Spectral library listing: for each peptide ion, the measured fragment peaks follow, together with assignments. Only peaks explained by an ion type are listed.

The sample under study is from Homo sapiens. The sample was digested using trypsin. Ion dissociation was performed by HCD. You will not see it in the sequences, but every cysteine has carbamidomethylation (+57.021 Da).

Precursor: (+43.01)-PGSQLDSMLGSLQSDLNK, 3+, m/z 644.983
129.1022 47 y1-H2O
130.0863 21 y1-NH3
141.0660 41 b1
147.1130 22 y1
198.0875 44 b2
216.0980 23 SQ internal
228.1340 32 LN internal
229.1187 22 LD internal
244.1296 26 y2-NH3
257.1248 24 a3
261.1559 45 y2
267.1086 36 b3-H2O
285.1193 42 b3
331.1257 21 QSD internal
374.2395 29 y3
395.1669 56 b4-H2O
413.1783 71 b4
489.2672 21 y4
526.2631 45 b5
576.2986 67 y5
641.2908 20 b6
687.3311 37 y6-NH3
704.3573 64 y6
710.3093 48 b7-H2O
728.3227 30 b7
817.4376 29 y7
943.4879 22 y9-H2O
961.4960 100 y9
1074.5840 23 y10
Match confidence: 0.99

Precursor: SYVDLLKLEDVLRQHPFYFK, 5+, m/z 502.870
120.0806 25 immonium F
129.1020 42 y1-H2O
130.0860 10 y1-NH3
136.0753 42 immonium Y
147.1124 12 y1
187.1073 7 VD-CO internal
201.1228 15 DL-CO internal
215.1017 8 VD internal
223.1069 100 a2
229.1169 9 DL internal
251.1015 9 b2
294.1794 10 y2
328.1854 8 VDL internal
351.1850 25 y5++
408.1915 7 PFY internal
457.2435 10 y3
604.3116 12 y4
607.3392 14 y14+++
701.3574 16 y5
721.0595 20 y17+++
789.9000 9 y12++
846.4488 24 y13++
910.4908 17 y14++
Match confidence: 0.90

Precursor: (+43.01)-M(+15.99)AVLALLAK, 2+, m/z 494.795
129.1018 9 y1-H2O
130.0858 6 y1-NH3
147.1122 13 y1
163.0529 9 a1
185.1277 16 LA internal
191.0477 48 b1
198.0864 5 b2-CH4SO
200.1383 4 y2-H2O
218.1490 25 y2
262.0846 29 b2
284.1953 10 AVL internal
298.2112 38 LAL internal
331.2325 25 y3
333.1575 5 a3
355.2322 13 AVLA internal
361.1516 7 b3
369.2472 21 ALLA internal
397.2798 4 VLAL internal
411.2950 9 LALL internal
444.3160 20 y4
515.3530 34 y5
628.4365 100 y6
727.5031 16 y7
798.5405 35 y8
Match confidence: 0.99